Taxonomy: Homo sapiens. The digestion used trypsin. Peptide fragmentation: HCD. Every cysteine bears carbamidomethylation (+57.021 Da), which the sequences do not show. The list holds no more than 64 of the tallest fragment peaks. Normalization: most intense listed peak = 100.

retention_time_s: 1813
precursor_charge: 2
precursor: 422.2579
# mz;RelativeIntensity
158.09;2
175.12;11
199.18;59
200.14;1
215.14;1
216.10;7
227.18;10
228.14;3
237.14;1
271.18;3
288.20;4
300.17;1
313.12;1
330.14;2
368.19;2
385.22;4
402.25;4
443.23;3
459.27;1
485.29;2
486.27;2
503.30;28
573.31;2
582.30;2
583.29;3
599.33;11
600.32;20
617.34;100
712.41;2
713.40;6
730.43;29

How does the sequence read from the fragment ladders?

Precursor record: m/z 422.2579 | charge 2+ | neutral mass 842.501 Da.

The y series is read from the C-terminus and starts from water plus a proton (19.018):
y1 175.12: +156.10 = R
y2 288.20: +113.08 = L/I
y3 402.25: +114.05 = N
y4 503.30: +101.05 = T
y5 617.34: +114.04 = N
y6 730.43: +113.09 = L/I
The gap from the last y ion to the whole peptide (MH+) is 113.08, which corresponds to L/I

Assigned peptide ILNTNLR, theoretical mass 842.497 Da. The ladders do not distinguish L from I.

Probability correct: 98%
Ions assigned: 617.34 = y5, 199.18 = a2, 730.43 = y6, 503.30 = y4, 600.32 = y5-NH3, 175.12 = y1, 599.33 = y5-H2O, 227.18 = b2, 216.10 = NT internal, 713.40 = y6-NH3, 402.25 = y3, 385.22 = y3-NH3, 288.20 = y2, 228.14 = LN internal, 271.18 = y2-NH3, 443.23 = LNTN internal, 158.09 = y1-NH3, 485.29 = y4-H2O, 712.41 = y6-H2O, 330.14 = NTN internal, 486.27 = y4-NH3, 200.14 = LN-CO internal, 300.17 = y5-H2O 2+